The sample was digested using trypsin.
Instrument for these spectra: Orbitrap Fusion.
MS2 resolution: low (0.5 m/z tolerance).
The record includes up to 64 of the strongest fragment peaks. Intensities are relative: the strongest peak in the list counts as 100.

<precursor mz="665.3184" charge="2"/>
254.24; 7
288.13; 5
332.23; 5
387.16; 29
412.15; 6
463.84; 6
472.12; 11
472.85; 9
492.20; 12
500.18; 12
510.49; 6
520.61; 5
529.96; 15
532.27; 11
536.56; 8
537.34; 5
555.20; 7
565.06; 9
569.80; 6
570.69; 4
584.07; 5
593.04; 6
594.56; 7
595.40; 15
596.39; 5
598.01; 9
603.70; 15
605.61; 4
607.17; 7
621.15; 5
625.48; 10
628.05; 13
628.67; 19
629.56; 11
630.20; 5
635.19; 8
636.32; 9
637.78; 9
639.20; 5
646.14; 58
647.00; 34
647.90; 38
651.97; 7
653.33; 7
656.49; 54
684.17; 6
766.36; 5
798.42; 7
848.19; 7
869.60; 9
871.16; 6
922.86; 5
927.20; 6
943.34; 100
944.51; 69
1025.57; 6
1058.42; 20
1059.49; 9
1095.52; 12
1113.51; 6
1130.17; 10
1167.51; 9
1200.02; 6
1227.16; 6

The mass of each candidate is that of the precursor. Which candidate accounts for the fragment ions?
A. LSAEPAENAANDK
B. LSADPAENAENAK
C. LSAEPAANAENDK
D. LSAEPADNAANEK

B

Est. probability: 99%
Fragment annotation: 943.34: y9, 944.51: y9 13C, 646.14: y6, 656.49: precursor-H2O++, 387.16: b4, 1058.42: y10, 529.96: y10++, 1095.52: b11-NH3, 532.27: y5, 472.12: y9++, 869.60: b9, 1059.49: y10 13C, 254.24: b3-H2O, 555.20: b6, 798.42: b8, 684.17: b7, 332.23: y3